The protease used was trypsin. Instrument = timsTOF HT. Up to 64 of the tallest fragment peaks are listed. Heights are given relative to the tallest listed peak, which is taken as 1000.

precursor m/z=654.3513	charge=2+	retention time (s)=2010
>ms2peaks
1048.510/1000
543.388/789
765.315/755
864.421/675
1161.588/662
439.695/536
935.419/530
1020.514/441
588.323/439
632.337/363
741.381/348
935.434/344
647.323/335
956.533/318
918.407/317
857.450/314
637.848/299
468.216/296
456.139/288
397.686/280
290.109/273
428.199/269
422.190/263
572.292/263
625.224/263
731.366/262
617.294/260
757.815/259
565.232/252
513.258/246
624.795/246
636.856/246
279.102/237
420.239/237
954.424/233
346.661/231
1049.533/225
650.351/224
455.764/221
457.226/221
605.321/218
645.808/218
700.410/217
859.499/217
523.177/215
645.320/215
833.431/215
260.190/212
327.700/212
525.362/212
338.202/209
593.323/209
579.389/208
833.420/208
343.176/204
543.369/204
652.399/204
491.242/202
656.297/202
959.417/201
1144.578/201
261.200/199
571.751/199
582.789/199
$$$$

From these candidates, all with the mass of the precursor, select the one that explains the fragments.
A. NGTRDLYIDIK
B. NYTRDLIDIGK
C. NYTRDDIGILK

C
Count the b and y ions that match: 2 for A, 1 for B and 7 for C.

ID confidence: very likely
Peaks accounted for:
* 1048.510 = b9
* 543.388 = y5
* 765.315 = b6
* 1161.588 = b10
* 439.695 = b7 2+
* 935.419 = b8
* 1020.514 = a9
* 588.323 = y10-H2O 2+
* 918.407 = b8-NH3
* 468.216 = b8 2+
* 572.292 = b10-H2O 2+
* 1144.578 = b10-NH3